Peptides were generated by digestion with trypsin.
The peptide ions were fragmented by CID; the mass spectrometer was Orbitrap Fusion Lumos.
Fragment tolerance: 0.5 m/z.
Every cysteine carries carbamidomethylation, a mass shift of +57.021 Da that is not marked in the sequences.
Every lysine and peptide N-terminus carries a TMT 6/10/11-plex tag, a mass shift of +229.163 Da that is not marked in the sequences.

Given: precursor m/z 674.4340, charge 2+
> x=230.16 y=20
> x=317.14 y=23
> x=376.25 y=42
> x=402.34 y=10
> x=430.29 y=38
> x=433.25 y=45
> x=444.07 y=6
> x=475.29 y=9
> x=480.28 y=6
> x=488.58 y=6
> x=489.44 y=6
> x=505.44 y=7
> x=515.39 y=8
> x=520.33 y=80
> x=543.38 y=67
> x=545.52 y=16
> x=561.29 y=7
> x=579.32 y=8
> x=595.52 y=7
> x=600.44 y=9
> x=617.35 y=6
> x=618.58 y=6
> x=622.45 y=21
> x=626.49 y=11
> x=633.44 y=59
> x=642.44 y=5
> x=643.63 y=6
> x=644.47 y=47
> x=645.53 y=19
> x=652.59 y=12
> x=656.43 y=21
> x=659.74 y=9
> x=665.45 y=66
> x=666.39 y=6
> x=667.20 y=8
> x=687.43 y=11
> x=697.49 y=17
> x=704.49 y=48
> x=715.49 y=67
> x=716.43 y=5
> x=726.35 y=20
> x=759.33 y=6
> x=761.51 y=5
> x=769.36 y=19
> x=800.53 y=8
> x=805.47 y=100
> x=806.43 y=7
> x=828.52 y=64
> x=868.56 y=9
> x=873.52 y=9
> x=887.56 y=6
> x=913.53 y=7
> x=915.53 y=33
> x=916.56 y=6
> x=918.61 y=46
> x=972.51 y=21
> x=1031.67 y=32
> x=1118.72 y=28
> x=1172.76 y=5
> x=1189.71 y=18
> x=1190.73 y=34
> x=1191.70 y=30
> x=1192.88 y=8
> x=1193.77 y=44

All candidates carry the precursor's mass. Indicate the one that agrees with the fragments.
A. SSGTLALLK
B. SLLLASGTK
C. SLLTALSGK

Answer C: SLLTALSGK. A count of matched b and y ions gives 7 for A, 9 for B and 16 for C.

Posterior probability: 0.99
Explained peaks: {"317.14": "b1", "376.25": "y1", "402.34": "a2", "430.29": "b2", "433.25": "y2", "515.39": "a3", "520.33": "y3", "543.38": "b3", "626.49": "b4-H2O", "633.44": "y4", "644.47": "b4", "645.53": "b4+i", "665.45": "prec-H2O^2", "687.43": "y5-NH3 or a5", "697.49": "b5-H2O", "704.49": "y5", "715.49": "b5", "716.43": "b5+i", "800.53": "a6", "805.47": "y6", "806.43": "y6+i", "828.52": "b6", "887.56": "a7", "915.53": "b7", "916.56": "b7+i", "918.61": "y7", "972.51": "b8", "1031.67": "y8"}